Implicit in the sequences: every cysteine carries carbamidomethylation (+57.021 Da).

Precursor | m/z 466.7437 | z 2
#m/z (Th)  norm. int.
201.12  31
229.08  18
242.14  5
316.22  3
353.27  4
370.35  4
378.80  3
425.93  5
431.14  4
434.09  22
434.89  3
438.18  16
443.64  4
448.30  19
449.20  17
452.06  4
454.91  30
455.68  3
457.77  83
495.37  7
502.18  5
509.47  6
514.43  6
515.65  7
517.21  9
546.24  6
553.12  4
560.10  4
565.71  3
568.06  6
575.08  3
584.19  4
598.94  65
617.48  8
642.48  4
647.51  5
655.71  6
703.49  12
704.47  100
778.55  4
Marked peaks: 201.12 = a2, 229.08 = b2, 316.22 = b3, 431.14 = b4, 457.77 = precursor-H2O++, 502.18 = y4, 617.48 = y5, 704.47 = y6
Peptide matches:
  DLSDYIAK[+8.0142] 0.90
Calculated monoisotopic mass: 931.4742 Da | Organism: Staphylococcus aureus | Order taken from the database: D1-L2, Y5-K8

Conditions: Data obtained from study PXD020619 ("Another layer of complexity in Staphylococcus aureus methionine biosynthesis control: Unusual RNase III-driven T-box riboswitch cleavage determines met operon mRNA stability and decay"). Organism: Staphylococcus aureus subsp. aureus str. Newman. Proteolysis was carried out with trypsin. Fragmentation used: CID. The fragment scans are low resolution (about ±0.5 m/z).